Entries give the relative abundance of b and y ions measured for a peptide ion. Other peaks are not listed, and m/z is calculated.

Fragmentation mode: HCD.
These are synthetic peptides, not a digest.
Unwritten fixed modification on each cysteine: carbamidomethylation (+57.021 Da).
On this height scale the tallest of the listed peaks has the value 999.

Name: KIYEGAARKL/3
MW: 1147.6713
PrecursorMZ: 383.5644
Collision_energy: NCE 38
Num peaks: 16
132.102 50 y1
242.186 40 b2
244.171 10 y4^2+
260.197 140 y2
279.690 20 y5^2+
308.200 40 y6^2+
405.250 80 b3
416.298 100 y3
454.253 20 y8^2+
487.335 450 y4
534.292 10 b4
558.372 180 y5
615.394 999 y6
744.436 629 y7
889.489 30 b8
907.500 310 y8

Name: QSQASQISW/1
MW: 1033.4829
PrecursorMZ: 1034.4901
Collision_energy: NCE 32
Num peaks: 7
216.098 999 b2
292.129 232 y2
344.156 608 b3
415.194 680 b4
502.226 536 b5
630.284 304 b6
743.368 159 b7

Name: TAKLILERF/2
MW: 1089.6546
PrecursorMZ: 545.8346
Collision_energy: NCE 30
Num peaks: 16
166.086 90 y1
173.092 130 b2
301.187 180 b3
322.187 100 y2
414.271 450 b4
451.230 130 y3
459.792 769 y7^2+
463.295 90 b8^2+
495.311 130 y8^2+
527.355 120 b5
564.314 490 y4
640.439 30 b6
677.398 979 y5
769.482 10 b7
790.482 999 y6
918.577 210 y7

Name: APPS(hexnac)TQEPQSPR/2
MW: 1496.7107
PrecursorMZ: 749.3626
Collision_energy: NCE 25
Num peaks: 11
169.097 999 b2
266.150 60 b3
272.172 130 y2
359.204 50 y3
584.315 769 y5
665.318 140 y10^2+
713.358 210 y6
713.844 779 y11^2+
841.416 260 y7
942.464 150 y8
1329.628 629 y10

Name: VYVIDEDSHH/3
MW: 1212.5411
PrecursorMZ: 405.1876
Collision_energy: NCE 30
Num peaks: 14
156.077 380 y1
190.587 30 y3^2+
263.139 669 b2
293.136 100 y2
362.207 90 b3
370.136 60 y6^2+
380.168 220 y3
426.678 110 y7^2+
476.212 20 y8^2+
495.195 200 y4
624.237 260 y5
739.264 999 y6
852.348 579 y7
951.417 50 y8

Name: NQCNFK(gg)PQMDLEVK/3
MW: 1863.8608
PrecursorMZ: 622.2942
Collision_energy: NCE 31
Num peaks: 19
147.113 120 y1
243.109 130 b2
246.181 120 y2
375.224 30 y3
403.139 60 b3
453.698 20 b6^2+
480.247 380 y8^2+
488.308 90 y4
517.182 60 b4
601.316 110 y9^2+
603.335 110 y5
664.251 250 b5
674.850 20 y10^2+
734.375 210 y6
811.887 40 y12^2+
862.434 90 y7
906.389 50 b6
959.487 999 y8
1201.625 10 y9